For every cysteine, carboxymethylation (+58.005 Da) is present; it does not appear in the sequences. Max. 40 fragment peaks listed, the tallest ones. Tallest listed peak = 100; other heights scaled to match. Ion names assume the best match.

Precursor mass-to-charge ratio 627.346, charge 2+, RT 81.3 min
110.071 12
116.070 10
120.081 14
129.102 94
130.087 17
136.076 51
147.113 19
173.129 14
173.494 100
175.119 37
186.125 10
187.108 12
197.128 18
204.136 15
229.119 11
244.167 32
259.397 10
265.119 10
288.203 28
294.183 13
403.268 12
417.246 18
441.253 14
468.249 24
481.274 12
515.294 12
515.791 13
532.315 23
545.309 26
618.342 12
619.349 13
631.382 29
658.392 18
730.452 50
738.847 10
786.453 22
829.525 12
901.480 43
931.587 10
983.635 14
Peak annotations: [(175.119, "y1"), (288.203, "y2"), (417.246, "y3"), (545.309, "y4"), (658.392, "y5"), (786.453, "y6"), (901.480, "y7"), (515.294, "y8++"), (468.249, "b4"), (197.128, "a2"), (618.342, "prec-H2O++"), (515.791, "y8++ iso1")]
Peptide: (-17.03)-QLKDQLQEIR
Estimated probability: 99%
Chemical formula: C54H92N16O18
Calculated mass: 1252.6776 Da
Cleavages seen: 8 of 9
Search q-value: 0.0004
From protein: Ras association domain-containing protein 8 (RASSF8, Q8NHQ8)
Species: Homo sapiens
Measured neutral mass: 1252.677 Da
Stretches of unproven order: Q1-L2

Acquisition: Sample: Homo sapiens. Experimental condition: material: immortalized podocytes, streptavidin pulldown; treatment: BioID bait Cdc42; genotype: wild type. Cleavage enzyme: trypsin. Measurements were performed with Orbitrap Fusion as the instrument.